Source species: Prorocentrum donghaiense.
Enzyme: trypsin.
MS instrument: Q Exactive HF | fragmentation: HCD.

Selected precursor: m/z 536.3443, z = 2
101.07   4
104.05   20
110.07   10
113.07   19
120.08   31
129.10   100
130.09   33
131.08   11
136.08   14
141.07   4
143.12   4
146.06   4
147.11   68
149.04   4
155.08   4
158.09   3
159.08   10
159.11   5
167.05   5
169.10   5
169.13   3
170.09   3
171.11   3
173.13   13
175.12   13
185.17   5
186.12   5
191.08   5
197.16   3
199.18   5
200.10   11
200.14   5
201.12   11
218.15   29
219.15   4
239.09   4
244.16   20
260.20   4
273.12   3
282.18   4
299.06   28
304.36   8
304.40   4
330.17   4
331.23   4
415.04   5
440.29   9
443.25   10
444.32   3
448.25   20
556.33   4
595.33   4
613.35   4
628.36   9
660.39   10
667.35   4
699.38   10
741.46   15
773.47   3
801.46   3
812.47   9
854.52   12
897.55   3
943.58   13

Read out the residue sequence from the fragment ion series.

Charge 2+ and m/z 536.3443 put the neutral mass of the precursor at 1070.674 Da.

With water plus a proton (19.018) as the starting point, the y ladder from the C-terminus reads:
y1 147.11: +128.09 = K
y2 218.15: +71.04 = A
y3 331.23: +113.08 = L/I
y4 444.32: +113.09 = L/I
y6 660.39: +216.07 = maybe D + T, or E + S; order not shown
y7 773.47: +113.08 = L/I
y9 943.58: +170.11 = maybe A + V, or G + L/I; order not shown
MH+ exceeds the last y ion by 128.10, corresponding to K

Series: b; read from: N-terminus; start: a proton (1.007):
b2 186.12: +185.11 = maybe G + K; order not shown
b(n) 628.36: +442.24 = a gap (residues unknown)
b(n) 741.46: +113.10 = L/I
From the final b ion to the full peptide (MH+, water subtracted): 312.21 = a mass that would fit R + R

Given the precursor mass, the b ion at 186.12 and the y ion at 943.58 break bonds that are 57.01 apart: G
Given the precursor mass, the b ion at 186.12 and the y ion at 773.47 break bonds that are 113.10 apart: L/I

Combined: KGLL[216.07]LLAK. These steps give only the mass of each gap. Any L could be I.

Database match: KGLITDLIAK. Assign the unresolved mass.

The gap of 216.07 is TD, calculated 216.075.
Its calculated mass is 1070.670 Da, and the precursor gives 1070.674.

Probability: 99%
Peaks accounted for:
y1-H2O: 129.10
y1: 147.11
y1-NH3: 130.09
y2: 218.15
b7: 741.46
y9: 943.58
b8: 854.52
y2-NH3: 201.12
y6: 660.39
internal LITD: 443.25
b6: 628.36
y2-H2O: 200.14
b2-NH3: 169.10
b2: 186.12
internal ITD: 330.17
y3: 331.23
y2 iso1: 219.15
b3-NH3: 282.18
y4: 444.32
y7: 773.47